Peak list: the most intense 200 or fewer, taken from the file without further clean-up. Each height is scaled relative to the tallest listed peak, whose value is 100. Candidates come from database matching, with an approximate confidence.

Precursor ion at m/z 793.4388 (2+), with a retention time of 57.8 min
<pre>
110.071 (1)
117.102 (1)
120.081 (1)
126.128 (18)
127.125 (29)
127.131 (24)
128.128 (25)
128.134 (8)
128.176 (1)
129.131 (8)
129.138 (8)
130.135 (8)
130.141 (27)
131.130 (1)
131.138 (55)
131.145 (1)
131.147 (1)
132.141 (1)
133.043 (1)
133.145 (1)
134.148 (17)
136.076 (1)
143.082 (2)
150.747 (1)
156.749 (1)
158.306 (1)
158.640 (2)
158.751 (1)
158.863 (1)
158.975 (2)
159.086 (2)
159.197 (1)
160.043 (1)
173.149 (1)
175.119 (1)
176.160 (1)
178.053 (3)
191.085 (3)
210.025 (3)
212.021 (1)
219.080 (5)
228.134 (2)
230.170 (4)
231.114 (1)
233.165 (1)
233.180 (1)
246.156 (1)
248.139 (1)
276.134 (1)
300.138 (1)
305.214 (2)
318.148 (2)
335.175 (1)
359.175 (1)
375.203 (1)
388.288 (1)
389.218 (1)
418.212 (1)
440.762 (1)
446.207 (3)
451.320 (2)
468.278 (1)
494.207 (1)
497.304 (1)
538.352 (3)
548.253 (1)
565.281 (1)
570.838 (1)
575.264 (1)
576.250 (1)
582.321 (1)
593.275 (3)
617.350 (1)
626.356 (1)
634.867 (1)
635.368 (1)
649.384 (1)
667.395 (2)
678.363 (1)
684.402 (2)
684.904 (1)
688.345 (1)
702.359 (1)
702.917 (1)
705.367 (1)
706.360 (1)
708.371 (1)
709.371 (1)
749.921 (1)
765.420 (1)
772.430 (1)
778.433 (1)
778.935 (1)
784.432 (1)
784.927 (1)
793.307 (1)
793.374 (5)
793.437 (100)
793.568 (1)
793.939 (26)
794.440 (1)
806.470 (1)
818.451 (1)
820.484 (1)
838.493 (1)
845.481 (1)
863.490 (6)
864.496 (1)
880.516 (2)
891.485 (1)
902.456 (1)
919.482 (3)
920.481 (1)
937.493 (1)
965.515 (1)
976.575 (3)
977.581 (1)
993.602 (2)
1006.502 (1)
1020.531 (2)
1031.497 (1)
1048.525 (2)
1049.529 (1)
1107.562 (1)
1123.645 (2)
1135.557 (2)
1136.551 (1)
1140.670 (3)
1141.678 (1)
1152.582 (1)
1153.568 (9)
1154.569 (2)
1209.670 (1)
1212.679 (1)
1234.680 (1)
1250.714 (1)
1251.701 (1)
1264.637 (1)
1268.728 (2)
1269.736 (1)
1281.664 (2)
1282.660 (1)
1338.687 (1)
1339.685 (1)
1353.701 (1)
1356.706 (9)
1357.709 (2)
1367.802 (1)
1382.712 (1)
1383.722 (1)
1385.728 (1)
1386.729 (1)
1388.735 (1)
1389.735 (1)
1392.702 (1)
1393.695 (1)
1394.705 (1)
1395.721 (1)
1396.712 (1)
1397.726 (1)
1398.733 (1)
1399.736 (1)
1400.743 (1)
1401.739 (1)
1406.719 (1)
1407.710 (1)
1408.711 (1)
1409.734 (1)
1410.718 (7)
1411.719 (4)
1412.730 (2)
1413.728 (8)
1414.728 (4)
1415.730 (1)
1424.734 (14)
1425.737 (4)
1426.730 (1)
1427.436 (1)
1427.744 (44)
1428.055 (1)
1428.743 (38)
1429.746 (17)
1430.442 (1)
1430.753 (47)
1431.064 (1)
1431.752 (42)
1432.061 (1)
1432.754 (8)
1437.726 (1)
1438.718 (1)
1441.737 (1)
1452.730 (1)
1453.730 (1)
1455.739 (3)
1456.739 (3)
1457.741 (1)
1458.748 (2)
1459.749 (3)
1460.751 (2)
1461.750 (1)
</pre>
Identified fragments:
120.08  immonium F
126.13  reporter
127.13  reporter
127.13  reporter
128.13  reporter
128.13  reporter
129.13  reporter
129.14  reporter
130.14  reporter
130.14  reporter
131.14  reporter
131.15  reporter
131.15  reporter
132.14  reporter
133.15  reporter
134.15  reporter
191.09  a2
219.08  b2
300.14  b3-H2O
305.21  whole tag
318.15  b3
359.18  internal MVQ
375.20  internal VQF
389.22  internal QFI
418.21  a4
440.76  y5 2+
446.21  b4
451.32  y1
497.30  y6 2+
538.35  y2
565.28  a5
570.84  y7 2+
575.26  b5-H2O
576.25  b5-NH3
593.28  b5
626.36  y8-NH3 2+
634.87  y8 2+
635.37  y8 2+ iso1
649.38  y3-H2O
667.40  y3
678.36  a6
684.40  y9 2+
684.90  y9 2+ iso1
688.35  b6-H2O
706.36  b6
749.92  y10 2+
784.43  precursor-H2O 2+
784.93  precursor-NH3 2+
793.44  precursor 2+
793.94  precursor 2+ iso1
794.44  precursor 2+ iso2
806.47  y4-NH3
863.49  y5-NH3
864.50  y5-NH3 iso1
880.52  y5
891.49  a8
902.46  b8-NH3
919.48  b8
920.48  b8 iso1
976.58  y6-NH3
977.58  y6-NH3 iso1
993.60  y6
1020.53  a9
1031.50  b9-NH3
1048.53  b9
1049.53  b9 iso1
1107.56  a10
1123.65  y7-NH3
1135.56  b10
1136.55  b10 iso1
1140.67  y7
1141.68  y7 iso1
1250.71  y8-H2O
1251.70  y8-NH3
1268.73  y8
1269.74  y8 iso1
1367.80  y9
Sequences that fit:
- SMVQFIGRESK[TMTpro]: almost certain, 99%
Modified residues: a TMTpro tag on K11
Chemical formula: C63[13C]7H117N17[15N]2O20S
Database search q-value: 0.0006
Neutral mass: 1584.863 Da

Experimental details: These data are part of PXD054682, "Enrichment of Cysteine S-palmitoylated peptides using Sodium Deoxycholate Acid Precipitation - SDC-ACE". The study covers Acyrthosiphon pisum and Mus musculus. Experimental condition: material: tissue membrane protein fraction (pooled TMT mix of six tissues); tmt channels: kidney, heart, brain, liver, brown adipose tissue, white adipose tissue (2 replicates each), tissue mixture; extract: SDC-ACE enriched de-palmitoylated peptides; method: TMTpro labelling, high pH RP fractionation, Orbitrap Exploris 480, HCD; fraction: high pH fraction 04. The protease here was trypsin. Fragmented by HCD.